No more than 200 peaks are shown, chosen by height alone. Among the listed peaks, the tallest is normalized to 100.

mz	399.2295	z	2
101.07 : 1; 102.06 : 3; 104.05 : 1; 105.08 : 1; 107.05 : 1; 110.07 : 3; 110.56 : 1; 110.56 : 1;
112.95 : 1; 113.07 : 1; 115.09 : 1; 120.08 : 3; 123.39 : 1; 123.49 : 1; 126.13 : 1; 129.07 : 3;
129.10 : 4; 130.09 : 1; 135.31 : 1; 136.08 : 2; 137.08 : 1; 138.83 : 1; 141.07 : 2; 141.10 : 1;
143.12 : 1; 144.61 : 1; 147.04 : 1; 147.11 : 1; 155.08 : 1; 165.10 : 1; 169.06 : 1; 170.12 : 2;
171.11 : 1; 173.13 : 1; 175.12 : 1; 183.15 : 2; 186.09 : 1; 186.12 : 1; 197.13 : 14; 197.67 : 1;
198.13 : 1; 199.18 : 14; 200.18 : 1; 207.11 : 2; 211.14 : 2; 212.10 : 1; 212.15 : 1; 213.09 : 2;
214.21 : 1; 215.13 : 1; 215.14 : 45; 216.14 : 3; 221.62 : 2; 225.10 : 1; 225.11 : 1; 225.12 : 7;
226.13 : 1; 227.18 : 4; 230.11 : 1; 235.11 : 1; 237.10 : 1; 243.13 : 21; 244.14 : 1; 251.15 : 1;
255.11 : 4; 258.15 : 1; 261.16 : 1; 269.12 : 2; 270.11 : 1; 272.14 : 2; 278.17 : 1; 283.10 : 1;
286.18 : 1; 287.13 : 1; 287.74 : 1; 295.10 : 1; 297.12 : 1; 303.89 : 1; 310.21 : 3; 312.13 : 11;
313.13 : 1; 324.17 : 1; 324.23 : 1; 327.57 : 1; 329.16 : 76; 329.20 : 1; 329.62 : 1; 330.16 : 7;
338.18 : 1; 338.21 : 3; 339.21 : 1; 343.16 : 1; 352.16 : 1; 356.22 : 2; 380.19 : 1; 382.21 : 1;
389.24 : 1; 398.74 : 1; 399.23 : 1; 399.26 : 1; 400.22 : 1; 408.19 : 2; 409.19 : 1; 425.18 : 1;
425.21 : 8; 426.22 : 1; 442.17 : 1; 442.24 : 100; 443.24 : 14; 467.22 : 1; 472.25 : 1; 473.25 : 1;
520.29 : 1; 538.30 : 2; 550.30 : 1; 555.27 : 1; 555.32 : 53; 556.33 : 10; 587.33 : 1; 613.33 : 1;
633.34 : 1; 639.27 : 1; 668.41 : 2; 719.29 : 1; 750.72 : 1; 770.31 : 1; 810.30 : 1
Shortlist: {"ELLSAHK": "80%"}
Observed mass: 796.444 Da
Marked peaks:
y4: 442.24
y5: 555.32
a2: 215.14
b2: 243.13
y4+i: 443.24
int LL-CO: 199.18
y5+i: 556.33
y4-NH3: 425.21
b2-H2O: 225.12
int LL: 227.18
y1-H2O: 129.10
Imm-H: 110.07
a1: 102.06
b3-H2O: 338.21
a2+i: 216.14
y4(2+): 221.62
y6: 668.41
y5-NH3: 538.30
b3: 356.22
b2+i: 244.14
y1-NH3: 130.09
y1: 147.11
int LL-CO+i: 200.18
y5(2+): 278.17
y4-NH3+i: 426.22
y3-NH3: 338.18
b2-H2O+i: 226.13
b3-H2O+i: 339.21

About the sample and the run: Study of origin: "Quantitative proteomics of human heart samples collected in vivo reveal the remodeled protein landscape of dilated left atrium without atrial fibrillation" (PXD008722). The sample comes from Homo sapiens. Experimental condition: material: right atrium biopsy; clinical group: mitral valve regurgitation; fraction: 4. The peptides result from digestion with trypsin. Run on Q Exactive, fragmented with HCD.